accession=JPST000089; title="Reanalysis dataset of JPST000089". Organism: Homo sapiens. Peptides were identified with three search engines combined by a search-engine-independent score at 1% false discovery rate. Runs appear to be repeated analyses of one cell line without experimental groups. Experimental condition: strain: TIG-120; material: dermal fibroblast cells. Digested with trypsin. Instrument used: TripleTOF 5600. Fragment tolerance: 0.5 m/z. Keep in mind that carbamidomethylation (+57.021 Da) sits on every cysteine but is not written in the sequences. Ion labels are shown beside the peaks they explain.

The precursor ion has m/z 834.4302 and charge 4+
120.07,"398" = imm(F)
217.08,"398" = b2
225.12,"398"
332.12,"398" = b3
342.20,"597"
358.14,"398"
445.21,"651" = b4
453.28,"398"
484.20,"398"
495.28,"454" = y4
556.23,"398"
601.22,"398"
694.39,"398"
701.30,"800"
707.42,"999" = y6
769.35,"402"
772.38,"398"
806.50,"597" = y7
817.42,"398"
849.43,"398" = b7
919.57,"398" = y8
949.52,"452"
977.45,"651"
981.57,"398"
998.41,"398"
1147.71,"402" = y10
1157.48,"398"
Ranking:
- SEDIYQIVGHEGTDSQADLEDIIVVLNSFK 90%
Formula: C146H228N36O53; Calculated mass: 3333.6252 Da; Precursor neutral mass: 3333.692 Da